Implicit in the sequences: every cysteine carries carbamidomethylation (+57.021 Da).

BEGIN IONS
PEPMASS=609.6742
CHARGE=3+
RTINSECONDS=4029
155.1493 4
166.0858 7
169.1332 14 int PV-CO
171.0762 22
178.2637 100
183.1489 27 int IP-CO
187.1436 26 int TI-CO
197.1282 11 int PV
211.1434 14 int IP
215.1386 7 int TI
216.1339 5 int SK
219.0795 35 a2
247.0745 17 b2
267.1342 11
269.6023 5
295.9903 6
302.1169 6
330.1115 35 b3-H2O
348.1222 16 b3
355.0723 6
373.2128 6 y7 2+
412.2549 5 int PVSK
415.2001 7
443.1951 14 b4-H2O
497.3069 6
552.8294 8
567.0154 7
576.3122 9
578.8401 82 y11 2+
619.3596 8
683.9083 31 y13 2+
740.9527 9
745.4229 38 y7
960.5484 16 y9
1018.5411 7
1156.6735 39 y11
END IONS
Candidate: DMTIPIPVSKPPVFTGK
Confidence in the match: 0.90
Not ruled out: none close
Chemical formula: C85H139N19O23S | Mass error: -0.2 ppm | Intensity explained: 66% | Residues whose order the peaks leave open: D1-M2, P5-I6, P7-V8, S9-K10, P11-K17

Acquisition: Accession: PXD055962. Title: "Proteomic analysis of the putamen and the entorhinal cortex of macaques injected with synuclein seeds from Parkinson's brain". Sample details: organism: Papio (baboon). Enzymatic digestion was performed using trypsin. Note that the data were acquired on Orbitrap Fusion Lumos with HCD fragmentation.